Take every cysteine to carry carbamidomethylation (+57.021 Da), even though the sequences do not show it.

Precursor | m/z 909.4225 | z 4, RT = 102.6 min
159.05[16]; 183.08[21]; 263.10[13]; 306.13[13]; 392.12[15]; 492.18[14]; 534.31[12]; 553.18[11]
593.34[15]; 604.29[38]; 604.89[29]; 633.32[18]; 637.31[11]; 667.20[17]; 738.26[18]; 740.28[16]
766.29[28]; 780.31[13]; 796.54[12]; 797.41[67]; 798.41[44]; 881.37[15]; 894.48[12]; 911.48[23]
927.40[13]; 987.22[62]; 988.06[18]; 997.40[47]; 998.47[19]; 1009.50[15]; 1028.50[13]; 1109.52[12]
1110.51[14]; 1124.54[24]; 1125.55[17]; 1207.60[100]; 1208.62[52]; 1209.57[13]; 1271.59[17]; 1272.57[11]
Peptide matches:
* FDEVSSDFVTFSWDPPENDGGVPISNYVVEMR, probability 90%
Formula: C163H232N38O55S; Precursor error: +10.0 ppm; Intensity explained: 51%; Cleavages seen: 12 of 31; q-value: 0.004; Organism: Homo sapiens; Measured neutral mass: 3633.661 Da
Interpreted peaks: 159.05 (immonium W) | 263.10 (b2) | 306.13 (y2) | 392.12 (b3) | 534.31 (y4) | 604.29 (y10++) | 633.32 (y5) | 637.31 (a6) | 780.31 (b7) | 796.54 (y6) | 927.40 (b8) | 987.22 (y18++) | 997.40 (y8) | 998.47 (y8 isotope) | 1109.52 (b10-H2O) | 1110.51 (y9) | 1207.60 (y10) | 1208.62 (y10 isotope)

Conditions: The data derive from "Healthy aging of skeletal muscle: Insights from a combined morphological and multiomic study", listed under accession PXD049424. Sample species: Homo sapiens. Cryosections lysed in SDS buffer with sonication, reduced (TCEP), alkylated (IAA), S-Trap trypsin digestion; nano-LC C18 120 min gradient, DIA acquisition on Orbitrap with iRT standards; MaxQuant library-based LFQ. Sample details: material: skeletal muscle biopsy; clinical group: healthy (no neuromuscular disorder); extract: whole tissue protein lysate, tryptic digest. The peptides come from proteins digested with trypsin. Spectra were recorded on Orbitrap Fusion Lumos using HCD fragmentation. Fragment masses are of low resolution, good to about 0.5 m/z.